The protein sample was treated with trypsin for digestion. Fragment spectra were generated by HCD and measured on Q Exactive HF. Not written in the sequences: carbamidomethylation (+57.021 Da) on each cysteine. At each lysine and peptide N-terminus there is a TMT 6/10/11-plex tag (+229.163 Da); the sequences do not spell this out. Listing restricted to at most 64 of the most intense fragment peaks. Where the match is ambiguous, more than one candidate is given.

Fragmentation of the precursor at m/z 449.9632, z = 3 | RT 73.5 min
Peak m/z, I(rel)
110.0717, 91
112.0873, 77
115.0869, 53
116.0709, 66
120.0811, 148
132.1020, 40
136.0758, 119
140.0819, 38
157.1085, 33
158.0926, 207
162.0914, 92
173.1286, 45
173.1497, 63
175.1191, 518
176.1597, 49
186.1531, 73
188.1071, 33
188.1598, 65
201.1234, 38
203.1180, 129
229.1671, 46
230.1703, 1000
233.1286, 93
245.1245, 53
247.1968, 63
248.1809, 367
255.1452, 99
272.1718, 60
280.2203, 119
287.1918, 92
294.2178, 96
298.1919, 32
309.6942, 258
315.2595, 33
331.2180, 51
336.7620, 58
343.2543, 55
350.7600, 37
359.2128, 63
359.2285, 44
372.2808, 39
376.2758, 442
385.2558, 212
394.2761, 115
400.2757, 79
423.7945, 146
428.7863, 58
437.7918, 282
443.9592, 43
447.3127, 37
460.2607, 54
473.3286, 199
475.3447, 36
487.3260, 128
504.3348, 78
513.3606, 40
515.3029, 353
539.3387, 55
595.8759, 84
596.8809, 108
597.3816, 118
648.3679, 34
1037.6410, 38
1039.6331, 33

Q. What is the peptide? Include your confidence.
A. KLSSVLSR
Est. probability: 99%

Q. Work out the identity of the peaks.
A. intact tag 230.1703 | y1+ 175.1191 | b4++ 437.7918 | y1-NH3+ 158.0926 | b5++ 487.3260 | b3++ 394.2761 | b1++ 294.2178 | imm R-NH3 112.0873 | b4-H2O++ 428.7863 | y2-NH3+ 245.1245 | precursor-H2O+++ 443.9592 | b2++ 350.7600 | y6+ 648.3679 | y1-H2O+ 157.1085

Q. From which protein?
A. Histidine kinase/HSP90-like ATPase domain-containing protein (EHUX00137_LOCUS41621, A0A6V2X7K3), residues 393 to 400; number of other genes with the same peptide: 3.

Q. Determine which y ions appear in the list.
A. y1 and y6.

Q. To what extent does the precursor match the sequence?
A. With a calculated m/z of 449.9623, the error comes to +2.0 ppm.